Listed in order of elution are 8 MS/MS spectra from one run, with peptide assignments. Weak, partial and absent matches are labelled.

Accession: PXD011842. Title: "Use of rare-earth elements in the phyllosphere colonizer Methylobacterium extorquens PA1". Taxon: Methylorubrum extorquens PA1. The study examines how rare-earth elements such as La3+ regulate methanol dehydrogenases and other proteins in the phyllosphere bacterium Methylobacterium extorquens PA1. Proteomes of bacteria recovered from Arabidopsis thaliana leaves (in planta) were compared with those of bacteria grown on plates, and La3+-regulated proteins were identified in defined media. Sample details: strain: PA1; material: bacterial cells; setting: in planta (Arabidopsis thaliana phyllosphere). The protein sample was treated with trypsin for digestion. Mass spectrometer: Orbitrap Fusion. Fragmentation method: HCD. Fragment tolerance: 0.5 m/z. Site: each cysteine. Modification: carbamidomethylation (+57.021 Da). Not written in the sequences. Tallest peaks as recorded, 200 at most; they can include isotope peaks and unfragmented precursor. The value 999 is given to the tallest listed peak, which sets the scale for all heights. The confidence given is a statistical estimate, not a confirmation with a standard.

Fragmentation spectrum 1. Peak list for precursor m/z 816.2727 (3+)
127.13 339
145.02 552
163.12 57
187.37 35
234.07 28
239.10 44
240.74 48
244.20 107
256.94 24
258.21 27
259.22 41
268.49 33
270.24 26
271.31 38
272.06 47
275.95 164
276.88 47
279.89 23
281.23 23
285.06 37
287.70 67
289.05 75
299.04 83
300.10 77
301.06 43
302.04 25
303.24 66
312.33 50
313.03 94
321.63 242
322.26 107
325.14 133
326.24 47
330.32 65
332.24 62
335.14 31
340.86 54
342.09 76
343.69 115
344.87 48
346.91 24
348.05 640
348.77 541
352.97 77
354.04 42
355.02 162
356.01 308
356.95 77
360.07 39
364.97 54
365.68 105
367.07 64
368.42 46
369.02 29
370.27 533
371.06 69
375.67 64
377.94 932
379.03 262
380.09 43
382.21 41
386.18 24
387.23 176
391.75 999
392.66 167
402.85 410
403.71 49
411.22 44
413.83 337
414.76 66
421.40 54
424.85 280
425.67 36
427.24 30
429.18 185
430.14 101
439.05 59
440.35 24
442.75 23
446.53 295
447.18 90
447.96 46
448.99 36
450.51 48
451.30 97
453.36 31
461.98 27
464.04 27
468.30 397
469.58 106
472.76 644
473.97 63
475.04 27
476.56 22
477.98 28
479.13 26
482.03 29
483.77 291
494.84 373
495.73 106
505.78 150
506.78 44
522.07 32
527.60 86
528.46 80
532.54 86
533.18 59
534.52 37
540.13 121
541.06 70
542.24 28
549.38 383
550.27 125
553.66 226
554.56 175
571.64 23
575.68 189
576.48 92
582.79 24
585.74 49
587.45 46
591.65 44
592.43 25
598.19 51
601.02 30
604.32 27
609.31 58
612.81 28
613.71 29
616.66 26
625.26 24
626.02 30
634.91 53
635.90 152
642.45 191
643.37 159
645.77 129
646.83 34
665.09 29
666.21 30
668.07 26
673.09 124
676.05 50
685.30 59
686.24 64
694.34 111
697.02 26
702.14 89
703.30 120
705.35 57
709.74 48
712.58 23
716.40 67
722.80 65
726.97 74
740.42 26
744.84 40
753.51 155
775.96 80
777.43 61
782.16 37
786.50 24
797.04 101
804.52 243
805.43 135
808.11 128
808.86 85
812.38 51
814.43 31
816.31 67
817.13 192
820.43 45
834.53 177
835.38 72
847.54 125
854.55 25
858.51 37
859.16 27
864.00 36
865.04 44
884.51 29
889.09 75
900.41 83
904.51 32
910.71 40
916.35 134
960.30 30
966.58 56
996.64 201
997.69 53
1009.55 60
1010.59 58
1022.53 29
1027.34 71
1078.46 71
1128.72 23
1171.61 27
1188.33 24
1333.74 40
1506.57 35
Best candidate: no confident match

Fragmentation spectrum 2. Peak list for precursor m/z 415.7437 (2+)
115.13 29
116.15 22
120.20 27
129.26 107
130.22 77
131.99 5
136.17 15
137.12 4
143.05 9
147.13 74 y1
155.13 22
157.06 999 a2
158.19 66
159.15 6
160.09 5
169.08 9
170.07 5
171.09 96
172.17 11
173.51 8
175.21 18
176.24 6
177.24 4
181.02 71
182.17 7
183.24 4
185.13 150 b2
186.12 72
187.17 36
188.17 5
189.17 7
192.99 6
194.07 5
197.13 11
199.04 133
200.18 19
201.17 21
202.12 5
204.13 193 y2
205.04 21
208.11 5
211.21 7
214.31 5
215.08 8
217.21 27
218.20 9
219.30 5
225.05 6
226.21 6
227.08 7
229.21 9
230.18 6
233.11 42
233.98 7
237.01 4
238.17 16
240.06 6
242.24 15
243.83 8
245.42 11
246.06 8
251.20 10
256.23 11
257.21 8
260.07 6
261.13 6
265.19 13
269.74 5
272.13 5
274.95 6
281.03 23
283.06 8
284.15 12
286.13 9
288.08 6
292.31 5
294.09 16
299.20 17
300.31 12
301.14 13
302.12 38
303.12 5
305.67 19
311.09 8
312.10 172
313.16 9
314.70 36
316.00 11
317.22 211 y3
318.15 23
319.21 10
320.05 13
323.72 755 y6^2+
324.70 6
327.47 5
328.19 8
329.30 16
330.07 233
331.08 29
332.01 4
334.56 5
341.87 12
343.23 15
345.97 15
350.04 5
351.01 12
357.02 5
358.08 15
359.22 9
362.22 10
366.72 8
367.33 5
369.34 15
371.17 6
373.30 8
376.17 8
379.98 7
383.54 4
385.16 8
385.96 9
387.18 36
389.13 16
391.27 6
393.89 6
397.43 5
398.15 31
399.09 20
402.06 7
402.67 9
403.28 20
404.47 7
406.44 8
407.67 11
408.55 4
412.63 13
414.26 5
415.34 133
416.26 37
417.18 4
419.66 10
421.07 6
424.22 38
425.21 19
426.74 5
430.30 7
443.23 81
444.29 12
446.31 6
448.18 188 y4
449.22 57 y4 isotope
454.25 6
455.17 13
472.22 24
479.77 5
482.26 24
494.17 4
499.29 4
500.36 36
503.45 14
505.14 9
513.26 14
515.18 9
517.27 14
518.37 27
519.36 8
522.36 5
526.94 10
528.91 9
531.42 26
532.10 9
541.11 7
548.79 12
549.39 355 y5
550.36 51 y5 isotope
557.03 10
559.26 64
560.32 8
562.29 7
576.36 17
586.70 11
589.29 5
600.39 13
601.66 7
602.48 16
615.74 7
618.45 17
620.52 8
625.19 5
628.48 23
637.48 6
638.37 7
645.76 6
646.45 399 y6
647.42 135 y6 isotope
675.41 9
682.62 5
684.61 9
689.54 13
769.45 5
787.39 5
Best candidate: ALPTMIGK
Chance of being right: 95%
Molecular formula: C37H67N9O10S; Precursor error: -0.4 ppm; Backbone bonds with an ion: 6 of 7

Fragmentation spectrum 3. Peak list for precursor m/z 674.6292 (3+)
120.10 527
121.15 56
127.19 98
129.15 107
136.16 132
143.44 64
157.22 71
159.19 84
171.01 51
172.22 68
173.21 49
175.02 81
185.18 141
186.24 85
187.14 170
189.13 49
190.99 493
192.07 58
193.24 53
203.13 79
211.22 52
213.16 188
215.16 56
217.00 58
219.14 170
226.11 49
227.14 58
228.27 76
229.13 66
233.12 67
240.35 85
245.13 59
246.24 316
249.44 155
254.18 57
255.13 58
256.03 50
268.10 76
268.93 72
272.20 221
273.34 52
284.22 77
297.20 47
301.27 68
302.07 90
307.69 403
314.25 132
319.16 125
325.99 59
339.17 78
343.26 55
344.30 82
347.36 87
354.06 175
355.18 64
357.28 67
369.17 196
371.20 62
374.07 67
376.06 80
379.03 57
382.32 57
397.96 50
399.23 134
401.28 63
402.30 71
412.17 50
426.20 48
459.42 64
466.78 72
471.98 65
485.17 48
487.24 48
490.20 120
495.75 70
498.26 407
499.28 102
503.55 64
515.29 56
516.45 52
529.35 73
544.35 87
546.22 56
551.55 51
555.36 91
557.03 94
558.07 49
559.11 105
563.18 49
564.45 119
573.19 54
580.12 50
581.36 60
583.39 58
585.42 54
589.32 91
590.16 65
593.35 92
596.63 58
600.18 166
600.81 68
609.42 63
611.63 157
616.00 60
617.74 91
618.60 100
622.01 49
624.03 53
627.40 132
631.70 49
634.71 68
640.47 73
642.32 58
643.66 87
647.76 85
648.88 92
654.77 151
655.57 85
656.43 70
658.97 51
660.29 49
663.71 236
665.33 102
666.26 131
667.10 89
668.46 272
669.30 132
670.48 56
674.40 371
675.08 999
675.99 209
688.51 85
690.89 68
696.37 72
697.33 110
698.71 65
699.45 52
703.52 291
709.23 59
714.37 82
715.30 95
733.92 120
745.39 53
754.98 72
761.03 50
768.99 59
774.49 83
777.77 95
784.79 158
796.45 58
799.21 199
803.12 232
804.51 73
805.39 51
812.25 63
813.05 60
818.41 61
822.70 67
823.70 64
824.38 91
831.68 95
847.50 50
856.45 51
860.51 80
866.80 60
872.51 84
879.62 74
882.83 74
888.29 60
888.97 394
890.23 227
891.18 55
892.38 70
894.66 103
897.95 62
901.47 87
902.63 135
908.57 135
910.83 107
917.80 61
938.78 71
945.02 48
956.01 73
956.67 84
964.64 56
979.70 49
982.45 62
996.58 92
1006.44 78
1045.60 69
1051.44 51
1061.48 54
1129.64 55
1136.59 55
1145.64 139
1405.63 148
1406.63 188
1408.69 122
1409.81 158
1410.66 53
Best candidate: unidentified

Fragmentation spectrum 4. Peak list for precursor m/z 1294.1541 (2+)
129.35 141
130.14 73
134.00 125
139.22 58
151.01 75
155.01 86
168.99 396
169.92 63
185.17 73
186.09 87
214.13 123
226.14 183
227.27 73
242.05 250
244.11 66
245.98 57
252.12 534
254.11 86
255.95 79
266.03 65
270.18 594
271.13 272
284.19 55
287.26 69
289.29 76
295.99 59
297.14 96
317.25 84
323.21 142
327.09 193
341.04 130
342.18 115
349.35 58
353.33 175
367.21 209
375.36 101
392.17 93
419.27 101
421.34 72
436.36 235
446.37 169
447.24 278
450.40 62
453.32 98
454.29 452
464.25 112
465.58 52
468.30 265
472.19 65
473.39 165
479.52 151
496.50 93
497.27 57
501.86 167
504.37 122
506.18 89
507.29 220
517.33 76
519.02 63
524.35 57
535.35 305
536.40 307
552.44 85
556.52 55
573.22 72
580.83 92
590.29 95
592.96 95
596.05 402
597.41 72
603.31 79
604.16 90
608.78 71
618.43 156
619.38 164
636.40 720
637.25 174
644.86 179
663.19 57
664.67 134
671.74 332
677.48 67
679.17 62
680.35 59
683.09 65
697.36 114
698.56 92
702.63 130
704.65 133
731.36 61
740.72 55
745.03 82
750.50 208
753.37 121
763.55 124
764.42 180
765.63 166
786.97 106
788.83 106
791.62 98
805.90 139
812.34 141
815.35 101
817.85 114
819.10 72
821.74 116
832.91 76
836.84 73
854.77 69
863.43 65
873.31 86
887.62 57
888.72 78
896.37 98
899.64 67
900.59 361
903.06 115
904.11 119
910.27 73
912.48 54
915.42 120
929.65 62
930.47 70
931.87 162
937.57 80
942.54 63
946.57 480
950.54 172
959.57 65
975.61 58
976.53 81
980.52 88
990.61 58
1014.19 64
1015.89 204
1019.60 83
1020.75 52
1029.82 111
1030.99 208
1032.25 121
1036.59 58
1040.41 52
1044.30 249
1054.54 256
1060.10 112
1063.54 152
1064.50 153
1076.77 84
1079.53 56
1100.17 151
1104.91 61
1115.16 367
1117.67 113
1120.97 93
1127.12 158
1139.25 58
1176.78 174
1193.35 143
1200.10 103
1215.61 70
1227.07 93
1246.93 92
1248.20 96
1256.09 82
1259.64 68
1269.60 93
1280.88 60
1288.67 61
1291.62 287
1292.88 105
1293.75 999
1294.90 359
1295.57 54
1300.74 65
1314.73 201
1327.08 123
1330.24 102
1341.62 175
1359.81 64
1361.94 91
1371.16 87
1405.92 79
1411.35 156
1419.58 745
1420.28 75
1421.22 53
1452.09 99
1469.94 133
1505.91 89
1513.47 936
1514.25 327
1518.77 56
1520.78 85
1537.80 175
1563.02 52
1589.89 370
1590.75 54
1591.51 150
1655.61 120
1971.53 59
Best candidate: no confident match

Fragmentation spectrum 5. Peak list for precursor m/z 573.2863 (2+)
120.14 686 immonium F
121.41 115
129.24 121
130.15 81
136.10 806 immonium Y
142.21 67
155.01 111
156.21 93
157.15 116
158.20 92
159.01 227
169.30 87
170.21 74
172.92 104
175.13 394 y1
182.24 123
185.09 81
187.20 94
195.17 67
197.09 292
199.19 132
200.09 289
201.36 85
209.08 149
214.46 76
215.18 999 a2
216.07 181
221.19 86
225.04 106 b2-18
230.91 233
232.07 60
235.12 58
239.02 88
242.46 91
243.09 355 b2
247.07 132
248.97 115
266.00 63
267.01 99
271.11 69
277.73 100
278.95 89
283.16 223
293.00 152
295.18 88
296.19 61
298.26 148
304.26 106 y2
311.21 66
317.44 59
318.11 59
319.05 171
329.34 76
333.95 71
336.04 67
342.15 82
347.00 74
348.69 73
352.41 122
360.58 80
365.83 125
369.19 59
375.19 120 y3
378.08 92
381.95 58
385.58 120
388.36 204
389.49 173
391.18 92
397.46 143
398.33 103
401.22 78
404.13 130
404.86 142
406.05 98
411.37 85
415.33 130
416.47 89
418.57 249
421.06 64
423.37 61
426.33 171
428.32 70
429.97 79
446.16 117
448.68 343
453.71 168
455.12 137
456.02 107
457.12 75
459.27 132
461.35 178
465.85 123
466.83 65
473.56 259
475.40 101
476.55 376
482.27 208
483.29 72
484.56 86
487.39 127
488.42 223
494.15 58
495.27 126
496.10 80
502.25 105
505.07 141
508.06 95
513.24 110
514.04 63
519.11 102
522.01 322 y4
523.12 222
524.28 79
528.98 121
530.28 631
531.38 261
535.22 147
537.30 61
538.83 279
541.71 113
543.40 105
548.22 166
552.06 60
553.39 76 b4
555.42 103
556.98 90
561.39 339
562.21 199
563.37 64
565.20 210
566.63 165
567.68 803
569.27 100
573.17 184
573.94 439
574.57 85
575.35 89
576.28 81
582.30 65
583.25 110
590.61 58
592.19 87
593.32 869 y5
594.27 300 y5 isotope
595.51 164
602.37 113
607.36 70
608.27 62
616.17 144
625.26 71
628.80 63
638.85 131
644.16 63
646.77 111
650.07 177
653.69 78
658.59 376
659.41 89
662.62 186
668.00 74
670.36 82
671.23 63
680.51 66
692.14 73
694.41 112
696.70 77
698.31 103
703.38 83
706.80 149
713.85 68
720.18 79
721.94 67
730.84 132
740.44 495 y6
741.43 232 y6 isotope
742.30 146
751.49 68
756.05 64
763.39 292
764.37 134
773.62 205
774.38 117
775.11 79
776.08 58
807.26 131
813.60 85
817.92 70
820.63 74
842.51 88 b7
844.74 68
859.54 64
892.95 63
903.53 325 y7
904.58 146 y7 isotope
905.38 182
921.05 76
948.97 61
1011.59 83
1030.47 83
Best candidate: ELYFAFAER
Chance of being right: 98%
Molecular formula: C55H76N12O15; Precursor error: +2.4 ppm; Backbone bonds with an ion: 7 of 8

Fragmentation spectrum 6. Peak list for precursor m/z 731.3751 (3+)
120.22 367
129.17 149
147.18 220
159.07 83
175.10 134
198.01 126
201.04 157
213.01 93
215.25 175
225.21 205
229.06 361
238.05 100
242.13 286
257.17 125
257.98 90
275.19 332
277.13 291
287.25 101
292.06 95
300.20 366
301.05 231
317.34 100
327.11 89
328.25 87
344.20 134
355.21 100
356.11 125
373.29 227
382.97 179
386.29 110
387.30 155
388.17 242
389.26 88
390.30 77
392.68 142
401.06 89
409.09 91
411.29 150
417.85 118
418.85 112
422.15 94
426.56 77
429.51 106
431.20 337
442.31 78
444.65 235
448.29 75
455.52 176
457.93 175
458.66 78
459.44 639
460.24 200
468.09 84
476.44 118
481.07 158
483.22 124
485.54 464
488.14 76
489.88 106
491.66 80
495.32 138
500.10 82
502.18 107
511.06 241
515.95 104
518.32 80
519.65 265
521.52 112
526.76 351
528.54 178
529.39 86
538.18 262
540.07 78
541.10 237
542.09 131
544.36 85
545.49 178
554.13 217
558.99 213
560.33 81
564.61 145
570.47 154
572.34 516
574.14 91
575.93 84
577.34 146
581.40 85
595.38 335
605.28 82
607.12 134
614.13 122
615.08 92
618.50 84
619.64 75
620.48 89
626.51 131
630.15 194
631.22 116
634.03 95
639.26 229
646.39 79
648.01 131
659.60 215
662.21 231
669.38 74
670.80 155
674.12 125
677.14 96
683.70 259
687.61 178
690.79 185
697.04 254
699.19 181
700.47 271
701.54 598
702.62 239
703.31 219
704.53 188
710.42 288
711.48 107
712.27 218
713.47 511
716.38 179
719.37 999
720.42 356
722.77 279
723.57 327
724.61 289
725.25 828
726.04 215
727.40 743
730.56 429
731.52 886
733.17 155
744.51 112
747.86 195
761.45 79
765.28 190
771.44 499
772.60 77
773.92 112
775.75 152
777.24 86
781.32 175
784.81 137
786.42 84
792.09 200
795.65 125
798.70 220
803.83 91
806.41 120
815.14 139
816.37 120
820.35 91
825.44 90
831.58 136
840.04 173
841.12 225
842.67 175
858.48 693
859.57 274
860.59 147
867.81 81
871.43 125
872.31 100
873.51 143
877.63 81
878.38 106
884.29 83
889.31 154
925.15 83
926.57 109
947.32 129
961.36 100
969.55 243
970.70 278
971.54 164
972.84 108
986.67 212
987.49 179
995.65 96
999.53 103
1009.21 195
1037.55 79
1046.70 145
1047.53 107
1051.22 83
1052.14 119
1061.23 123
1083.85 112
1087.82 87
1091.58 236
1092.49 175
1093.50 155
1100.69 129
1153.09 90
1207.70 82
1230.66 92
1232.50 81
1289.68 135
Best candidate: none found

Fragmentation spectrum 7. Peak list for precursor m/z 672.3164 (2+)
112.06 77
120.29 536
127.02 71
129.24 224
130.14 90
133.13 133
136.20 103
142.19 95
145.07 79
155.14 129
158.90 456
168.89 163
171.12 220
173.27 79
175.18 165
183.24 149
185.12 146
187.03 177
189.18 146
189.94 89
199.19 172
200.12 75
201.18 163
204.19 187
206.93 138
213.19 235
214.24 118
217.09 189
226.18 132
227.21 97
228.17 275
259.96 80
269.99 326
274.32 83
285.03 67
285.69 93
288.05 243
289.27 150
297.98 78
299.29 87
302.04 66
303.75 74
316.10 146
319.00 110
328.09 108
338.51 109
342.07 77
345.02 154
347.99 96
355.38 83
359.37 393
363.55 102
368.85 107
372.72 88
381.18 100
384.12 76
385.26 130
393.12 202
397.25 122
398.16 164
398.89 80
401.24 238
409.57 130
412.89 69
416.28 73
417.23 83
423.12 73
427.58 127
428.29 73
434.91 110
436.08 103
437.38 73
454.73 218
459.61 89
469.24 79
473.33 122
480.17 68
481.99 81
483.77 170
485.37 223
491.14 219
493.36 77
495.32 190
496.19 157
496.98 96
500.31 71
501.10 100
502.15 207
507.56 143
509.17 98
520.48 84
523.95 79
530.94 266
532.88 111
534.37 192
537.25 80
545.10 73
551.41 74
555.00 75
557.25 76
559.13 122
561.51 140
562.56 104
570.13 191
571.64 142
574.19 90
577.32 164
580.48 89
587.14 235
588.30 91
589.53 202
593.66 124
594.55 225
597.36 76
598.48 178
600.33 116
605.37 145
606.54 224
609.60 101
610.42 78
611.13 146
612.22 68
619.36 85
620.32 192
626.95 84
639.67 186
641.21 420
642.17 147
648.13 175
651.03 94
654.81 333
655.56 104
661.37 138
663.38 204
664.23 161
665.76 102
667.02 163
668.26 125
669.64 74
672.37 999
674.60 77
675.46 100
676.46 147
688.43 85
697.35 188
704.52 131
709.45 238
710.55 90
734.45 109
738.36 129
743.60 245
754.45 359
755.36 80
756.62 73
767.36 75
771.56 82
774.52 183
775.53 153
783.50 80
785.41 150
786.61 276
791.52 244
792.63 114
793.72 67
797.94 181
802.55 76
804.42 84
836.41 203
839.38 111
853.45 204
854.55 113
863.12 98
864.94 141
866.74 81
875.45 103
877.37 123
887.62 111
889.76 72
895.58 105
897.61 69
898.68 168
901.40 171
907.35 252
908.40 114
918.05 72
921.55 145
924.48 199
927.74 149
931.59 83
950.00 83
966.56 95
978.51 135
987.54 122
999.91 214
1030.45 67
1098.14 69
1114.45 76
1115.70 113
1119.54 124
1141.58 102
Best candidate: no peptide assigned

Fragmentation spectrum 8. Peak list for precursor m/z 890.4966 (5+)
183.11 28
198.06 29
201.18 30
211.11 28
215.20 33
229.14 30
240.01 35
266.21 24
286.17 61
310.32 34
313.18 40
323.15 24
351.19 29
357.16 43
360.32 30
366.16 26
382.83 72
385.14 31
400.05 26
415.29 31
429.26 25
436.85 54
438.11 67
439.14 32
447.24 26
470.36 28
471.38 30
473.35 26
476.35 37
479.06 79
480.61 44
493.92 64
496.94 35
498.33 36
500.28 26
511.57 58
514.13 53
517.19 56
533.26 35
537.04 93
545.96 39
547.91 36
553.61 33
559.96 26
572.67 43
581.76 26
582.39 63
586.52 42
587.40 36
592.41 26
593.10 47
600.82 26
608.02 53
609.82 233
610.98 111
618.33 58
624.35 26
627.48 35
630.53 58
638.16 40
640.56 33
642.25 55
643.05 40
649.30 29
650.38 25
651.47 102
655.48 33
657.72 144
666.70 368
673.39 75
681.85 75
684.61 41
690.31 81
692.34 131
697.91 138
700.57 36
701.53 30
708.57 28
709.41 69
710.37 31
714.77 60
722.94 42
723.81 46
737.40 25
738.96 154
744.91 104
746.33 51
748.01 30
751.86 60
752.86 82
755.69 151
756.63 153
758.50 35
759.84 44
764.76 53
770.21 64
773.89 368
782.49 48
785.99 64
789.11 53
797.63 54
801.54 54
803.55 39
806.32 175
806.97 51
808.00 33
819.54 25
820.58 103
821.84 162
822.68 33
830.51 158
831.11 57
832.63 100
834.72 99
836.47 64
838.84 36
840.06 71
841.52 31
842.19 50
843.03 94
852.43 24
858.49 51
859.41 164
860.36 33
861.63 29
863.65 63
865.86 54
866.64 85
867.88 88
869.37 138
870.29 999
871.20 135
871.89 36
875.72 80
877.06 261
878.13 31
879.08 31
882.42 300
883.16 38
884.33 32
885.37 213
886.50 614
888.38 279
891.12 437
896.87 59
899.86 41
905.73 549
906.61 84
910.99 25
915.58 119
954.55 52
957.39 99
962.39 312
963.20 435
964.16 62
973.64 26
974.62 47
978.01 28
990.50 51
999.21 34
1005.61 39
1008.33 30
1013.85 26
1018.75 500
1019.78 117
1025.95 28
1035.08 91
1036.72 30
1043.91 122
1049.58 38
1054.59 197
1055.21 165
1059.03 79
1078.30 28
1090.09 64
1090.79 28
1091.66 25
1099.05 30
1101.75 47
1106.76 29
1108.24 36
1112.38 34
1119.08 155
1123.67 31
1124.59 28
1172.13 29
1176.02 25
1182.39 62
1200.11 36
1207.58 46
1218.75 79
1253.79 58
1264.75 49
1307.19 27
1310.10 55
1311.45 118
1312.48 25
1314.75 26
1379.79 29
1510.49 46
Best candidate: no peptide assigned